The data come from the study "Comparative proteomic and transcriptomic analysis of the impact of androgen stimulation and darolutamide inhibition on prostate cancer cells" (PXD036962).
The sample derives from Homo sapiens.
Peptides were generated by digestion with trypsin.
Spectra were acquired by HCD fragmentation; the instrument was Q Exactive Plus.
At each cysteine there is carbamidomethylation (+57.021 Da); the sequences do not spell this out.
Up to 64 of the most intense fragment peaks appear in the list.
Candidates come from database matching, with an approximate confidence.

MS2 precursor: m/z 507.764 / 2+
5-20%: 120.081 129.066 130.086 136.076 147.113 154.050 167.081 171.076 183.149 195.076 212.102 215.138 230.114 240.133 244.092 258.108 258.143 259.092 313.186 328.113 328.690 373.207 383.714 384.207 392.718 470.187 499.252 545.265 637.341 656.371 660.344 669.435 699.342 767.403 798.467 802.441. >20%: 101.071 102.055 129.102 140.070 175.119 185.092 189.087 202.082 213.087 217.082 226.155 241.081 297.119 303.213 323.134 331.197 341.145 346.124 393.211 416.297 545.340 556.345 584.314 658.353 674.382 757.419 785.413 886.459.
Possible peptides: {"(pyro)-QTQEEIKR": "very high"}
Mods: cyclisation to pyroglutamate on the N-terminus
Chemical formula: C42H71N13O16
Theoretical neutral mass: 1013.5142 Da
What each peak is: y1 = 175.119, y2 = 303.213, y3 = 416.297, y4 = 545.340, y5 = 674.382, y6 = 802.441, b2 = 213.087, b3 = 341.145, b4 = 470.187, y5-H2O = 656.371, y5-H2O^2 = 328.690, y6-NH3 = 785.413, y6-H2O^2 = 392.718, y6-NH3^2 = 393.211, y7-NH3 = 886.459, b2-H2O = 195.076, b3-H2O = 323.134, a2 = 185.092, precursor-NH3^2 = 499.252, int TQ-H2O = 212.102, int TQ = 230.114, int EE-H2O = 241.081, int QE = 258.108, int EE = 259.092, imm. Q = 101.071, imm. E = 102.055